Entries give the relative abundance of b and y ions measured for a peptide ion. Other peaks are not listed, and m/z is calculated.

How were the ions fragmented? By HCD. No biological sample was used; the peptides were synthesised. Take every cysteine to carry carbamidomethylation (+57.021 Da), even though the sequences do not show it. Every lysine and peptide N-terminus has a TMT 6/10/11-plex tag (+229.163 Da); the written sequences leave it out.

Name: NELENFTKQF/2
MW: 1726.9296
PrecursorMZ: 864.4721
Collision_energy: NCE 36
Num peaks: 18
166.086 4 y1+
294.145 2 y2+
344.213 47 b1+
473.256 100 b2+
586.340 49 b3+
651.403 42 y3+
715.382 64 b4+
717.903 45 b8++
752.450 39 y4+
781.933 44 b9++
829.425 57 b5+
899.519 23 y5+
976.494 32 b6+
1013.562 29 y6+
1077.541 23 b7+
1142.604 21 y7+
1255.688 17 y8+
1384.731 8 y9+

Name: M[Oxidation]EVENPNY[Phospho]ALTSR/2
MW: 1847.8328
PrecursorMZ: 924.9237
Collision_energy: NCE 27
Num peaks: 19
175.119 44 y1+
262.151 29 y2+
363.199 38 y3+
377.206 46 b1+
476.283 19 y4+
506.248 53 b2+
547.320 27 y5+
605.317 50 b3+
734.359 77 b4+
790.349 11 y6+
848.402 88 b5+
904.392 14 y7+
1001.445 100 y8+
1115.488 94 y9+
1244.531 19 y10+
1302.527 12 b8+
1343.599 38 y11+
1472.642 12 y12+
1486.649 16 b10+

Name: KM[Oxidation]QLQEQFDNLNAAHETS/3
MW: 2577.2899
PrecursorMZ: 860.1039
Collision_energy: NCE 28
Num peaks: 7
473.199 100 y4+
811.934 67 b9++
868.956 67 b10++
925.498 33 b11++
982.519 67 b12++
1018.038 67 b13++
1053.556 100 b14++